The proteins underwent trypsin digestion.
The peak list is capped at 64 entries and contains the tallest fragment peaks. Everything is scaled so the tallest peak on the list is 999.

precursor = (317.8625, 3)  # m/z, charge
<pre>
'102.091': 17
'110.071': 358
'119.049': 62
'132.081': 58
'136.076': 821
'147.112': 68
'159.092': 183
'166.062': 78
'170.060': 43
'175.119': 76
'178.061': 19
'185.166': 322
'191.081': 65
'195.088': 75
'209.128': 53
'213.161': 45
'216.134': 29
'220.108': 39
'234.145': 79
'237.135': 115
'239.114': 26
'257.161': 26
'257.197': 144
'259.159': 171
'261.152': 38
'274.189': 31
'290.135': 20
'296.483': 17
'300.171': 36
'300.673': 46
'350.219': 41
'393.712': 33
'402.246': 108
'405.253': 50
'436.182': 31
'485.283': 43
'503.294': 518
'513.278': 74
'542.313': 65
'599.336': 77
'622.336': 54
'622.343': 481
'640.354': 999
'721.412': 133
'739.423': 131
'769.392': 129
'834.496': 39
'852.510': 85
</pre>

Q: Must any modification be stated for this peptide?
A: No, there is none to report.

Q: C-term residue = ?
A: Arginine, R.

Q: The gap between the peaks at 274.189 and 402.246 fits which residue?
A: The spacing of 128.057 matches glutamine (Q), whose residue mass is 128.059.

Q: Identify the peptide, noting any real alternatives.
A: VLVHTQVR (very high)

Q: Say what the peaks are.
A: H immonium = 110.071; y1 = 175.119; a2 = 185.166; b2 = 213.161; int(VH) = 237.135; int(HT) = 239.114; y2-NH3 = 257.161; y2 = 274.189; int(LVH) = 350.219; y3 = 402.246; y4-H2O = 485.283; y4 = 503.294; y5-H2O = 622.343; y5 = 640.354; y6-H2O = 721.412; y6 = 739.423; y7-H2O = 834.496; y7 = 852.510